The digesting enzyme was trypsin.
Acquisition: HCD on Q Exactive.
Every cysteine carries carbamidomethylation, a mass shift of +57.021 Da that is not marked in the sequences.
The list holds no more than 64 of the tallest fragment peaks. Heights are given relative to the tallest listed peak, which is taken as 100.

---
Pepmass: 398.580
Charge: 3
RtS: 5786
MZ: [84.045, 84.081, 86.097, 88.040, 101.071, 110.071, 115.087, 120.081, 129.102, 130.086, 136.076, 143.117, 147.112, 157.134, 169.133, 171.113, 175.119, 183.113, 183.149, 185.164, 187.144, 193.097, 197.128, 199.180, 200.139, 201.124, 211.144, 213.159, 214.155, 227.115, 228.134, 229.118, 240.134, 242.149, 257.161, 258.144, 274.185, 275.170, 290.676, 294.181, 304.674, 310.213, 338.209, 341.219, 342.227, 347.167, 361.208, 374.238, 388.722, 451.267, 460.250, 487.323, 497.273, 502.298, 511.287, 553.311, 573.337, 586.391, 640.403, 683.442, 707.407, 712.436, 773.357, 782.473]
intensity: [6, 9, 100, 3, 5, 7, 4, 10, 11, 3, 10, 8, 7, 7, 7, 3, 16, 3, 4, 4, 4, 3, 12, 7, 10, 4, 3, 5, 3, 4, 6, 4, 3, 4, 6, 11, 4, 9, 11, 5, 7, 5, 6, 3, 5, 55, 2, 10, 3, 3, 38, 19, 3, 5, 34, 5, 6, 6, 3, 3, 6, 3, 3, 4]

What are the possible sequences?
DGKPLPVIVQK
Confidence: near certain
Not ruled out: -

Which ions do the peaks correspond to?
imm(L/I) (86.097); b5 (511.287); y4 (487.323); y1-H2O (129.102); y2-NH3 (258.144); y3 (374.238); imm(K-NH3) (84.081); y2 (275.170); y1 (147.112); b6 2+ (304.674); y5 (586.391); b7 (707.407); imm(Q-NH3) (84.045); y2-H2O (257.161); LPV internal (310.213); imm(Q) (101.071); y6 2+ (342.227); y6 (683.442); IVQ internal (341.219); a1 (88.040); y1-NH3 (130.086)

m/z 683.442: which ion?
Peak at m/z 683.442, assigned y6: the last 6 residues (PVIVQK), charge 1+.